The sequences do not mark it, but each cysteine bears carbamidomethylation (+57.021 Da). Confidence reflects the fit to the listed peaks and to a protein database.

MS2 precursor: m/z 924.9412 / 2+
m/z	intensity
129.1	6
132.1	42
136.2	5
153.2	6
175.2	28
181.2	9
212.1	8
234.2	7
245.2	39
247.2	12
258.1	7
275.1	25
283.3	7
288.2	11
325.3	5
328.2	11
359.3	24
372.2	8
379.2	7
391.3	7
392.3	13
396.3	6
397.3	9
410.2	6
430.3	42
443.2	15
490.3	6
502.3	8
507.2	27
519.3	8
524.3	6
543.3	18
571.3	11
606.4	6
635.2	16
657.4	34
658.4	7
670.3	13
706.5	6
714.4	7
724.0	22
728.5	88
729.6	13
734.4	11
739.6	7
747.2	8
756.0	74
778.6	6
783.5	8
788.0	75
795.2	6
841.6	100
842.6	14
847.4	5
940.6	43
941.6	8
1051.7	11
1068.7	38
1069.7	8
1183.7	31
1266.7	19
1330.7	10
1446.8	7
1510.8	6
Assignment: NCPM(ox)M(ox)DQVIANIAALR 0.99
PTMs: oxidation on M4 and oxidation on M5
Chemical formula: C75H129N23O25S3
Calculated monoisotopic mass: 1847.8692 Da
Precursor error: -0.7 ppm
Share of listed intensity explained: 59%
Backbone bonds with an ion: 14 of 15
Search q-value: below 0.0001
Neutral mass: 1847.868 Da
Stretches of unproven order: N1-C2
Ions assigned:
841.6 y(8)+
728.5 y(7)+
788.0 y(14)++
940.6 y(9)+
430.3 y(4)+
1068.7 y(10)+
657.4 y(6)+
1183.7 y(11)+
175.2 y(1)+
275.1 b(2)+
359.3 y(3)+
543.3 y(5)+
842.6 y(8)+ iso1
729.6 y(7)+ iso1
247.2 a(2)+
288.2 y(2)+
1051.7 y(10)-NH3+
1330.7 y(12)+
941.6 y(9)+ iso1
372.2 b(3)+
1069.7 y(10)+ iso1
519.3 b(4)+
502.3 b(4)-NH3+
658.4 y(6)+ iso1
258.1 b(2)-NH3+
739.6 y(13)++

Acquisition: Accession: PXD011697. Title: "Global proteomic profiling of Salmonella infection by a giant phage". Experimental condition: organism: Salmonella enterica serovar Typhimurium; material: cells; medium: M9CA medium with glucose. Protease for the digest: trypsin. Spectra were acquired on Orbitrap Fusion Lumos. Fragment tolerance: 0.5 m/z.